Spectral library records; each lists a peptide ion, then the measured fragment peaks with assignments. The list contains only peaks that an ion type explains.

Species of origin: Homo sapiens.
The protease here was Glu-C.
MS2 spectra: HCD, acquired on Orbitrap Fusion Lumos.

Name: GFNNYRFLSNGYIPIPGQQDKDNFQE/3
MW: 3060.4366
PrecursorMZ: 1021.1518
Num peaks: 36
120.081 225 imm(F)
136.076 294 imm(Y)
148.061 71 y1
183.150 363 int IP-CO
211.145 152 int IP
258.109 102 y2-H2O
259.093 90 y2-NH3
276.120 101 y2
276.135 48 int FQ
283.141 93 int PGQ
411.202 67 int PGQQ
526.227 124 int PGQQD
627.291 71 b11-NH3²⁺
635.805 146 b11²⁺
644.780 74 y11-NH3²⁺
653.293 602 y11²⁺
708.331 50 b12-H2O²⁺
717.334 80 b12²⁺
752.350 65 b6
758.360 110 y13²⁺
780.356 81 y6
1012.503 135 b8
1099.532 55 b9
1208.514 77 y10
1213.583 95 b10
1270.600 205 b11
1288.553 172 y11-NH3
1305.576 999 y11
1405.672 106 a12
1433.666 472 b12
1515.712 468 y13
1518.754 458 a13
1546.747 463 b13
1728.896 146 a15
1756.882 167 b15
1757.890 242 b15 iso1
Estimated probability: 99%

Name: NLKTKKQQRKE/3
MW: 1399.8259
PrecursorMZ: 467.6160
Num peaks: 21
101.071 68 imm(Q)
102.055 125 imm(E)
130.050 75 y1-H2O
148.061 355 y1
200.140 591 a2
228.135 89 b2
408.738 88 y6²⁺
429.602 150 y10³⁺
461.941 417 prec-NH3³⁺
472.786 167 y7²⁺
514.798 48 y8-NH3²⁺
523.310 508 y8²⁺
578.350 66 y9-H2O²⁺
578.846 136 y9-NH3²⁺
585.377 112 b5
587.357 999 y9²⁺
643.898 277 y10²⁺
688.374 171 y5
816.467 132 y6
944.563 70 y7
1045.611 50 y8
Estimated probability: 99%

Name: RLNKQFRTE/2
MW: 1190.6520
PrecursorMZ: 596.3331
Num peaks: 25
112.087 16 imm(R-NH3)
120.081 11 imm(F)
148.061 12 y1
249.109 23 y2
270.193 11 b2
384.236 19 b3
405.209 10 y3
463.771 47 b7-NH3²⁺
472.284 143 b7²⁺
512.331 18 b4
513.802 19 b8-H2O²⁺
514.297 35 b8-NH3²⁺
518.284 17 y8²⁺
522.808 35 b8²⁺
552.279 24 y4
587.330 132 prec-H2O²⁺
587.822 999 prec-NH3²⁺
640.390 25 b5
680.338 20 y5
787.459 18 b6
808.432 23 y6
905.451 14 y7-NH3
922.477 38 y7
926.534 11 b7-NH3
1035.559 61 y8
Estimated probability: 99%

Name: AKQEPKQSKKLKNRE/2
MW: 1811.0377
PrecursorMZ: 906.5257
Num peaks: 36
200.139 100 b2
226.155 72 int PK
258.109 92 int QE
310.187 80 b3-H2O
328.199 150 b3
418.205 83 y3
439.230 83 b4-H2O
440.216 53 b4-NH3
457.241 224 b4
546.301 130 y4
659.384 184 y5
669.899 64 y11-NH3²⁺
678.410 414 y11²⁺
682.386 76 b6
733.931 63 y12-H2O²⁺
742.933 133 y12²⁺
787.479 136 y6
797.954 83 y13-H2O²⁺
798.449 335 y13-NH3²⁺
806.962 205 y13²⁺
807.463 249 y13²⁺ iso1
810.449 65 b7
833.003 161 b14²⁺
871.004 68 y14²⁺
897.520 264 prec-H2O²⁺
898.017 830 prec-NH3²⁺
915.569 81 y7
1002.607 233 y8
1130.666 132 y9
1131.670 143 y9 iso1
1153.666 92 b10
1258.757 76 y10
1338.777 104 y11-NH3
1355.812 999 y11
1394.851 81 b12
1484.861 214 y12
Estimated probability: 99%

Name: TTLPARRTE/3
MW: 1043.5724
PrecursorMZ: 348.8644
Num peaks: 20
84.045 558 imm(E-H2O)
86.097 999 imm(L/I)
102.055 299 imm(E)
130.050 444 y1-H2O
148.060 441 y1
175.108 241 a2
185.092 76 b2-H2O
203.103 86 b2
343.192 49 prec-NH3³⁺
356.691 606 y6-NH3²⁺
365.204 776 y6²⁺
398.743 70 b7²⁺
412.741 73 y7-H2O²⁺
413.238 47 b4
421.746 706 y7²⁺
463.265 90 y8-H2O²⁺
472.270 649 y8²⁺
615.321 242 y5-NH3
712.373 527 y6-NH3
729.399 100 y6
Estimated probability: 99%

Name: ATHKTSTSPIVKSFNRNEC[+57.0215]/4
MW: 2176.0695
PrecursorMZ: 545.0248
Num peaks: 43
110.071 200 imm(H)
120.081 53 imm(F)
145.097 261 a2
161.092 49 int TS-CO
171.076 65 int TS-H2O
173.092 136 b2
179.049 178 y1
183.149 318 int PI-CO
189.087 76 int TS
211.144 256 int PI
228.171 124 int VK
239.114 51 int TH
244.093 52 int NE
266.161 98 int HK
292.141 50 b3-H2O
298.176 70 int SPI
310.151 118 b3
310.213 99 int PIV
398.702 118 b8-H2O²⁺
407.707 52 b8²⁺
447.227 72 b9-H2O²⁺
455.232 500 y11³⁺
527.741 164 y8²⁺
539.295 58 b5
568.762 50 y9-NH3²⁺
577.276 321 y9²⁺
608.316 88 b6-H2O
626.325 60 b6
633.817 189 y10²⁺
669.003 143 y17³⁺
673.339 57 y11-H2O²⁺
673.833 131 y11-NH3²⁺
682.344 999 y11²⁺
692.279 147 y5
725.859 190 y12²⁺
796.395 90 b8-H2O
814.405 77 b8
839.346 185 y6
870.425 105 y15²⁺
926.378 668 y7
934.471 50 y16²⁺
1054.473 324 y8
1153.540 203 y9
Estimated probability: 99%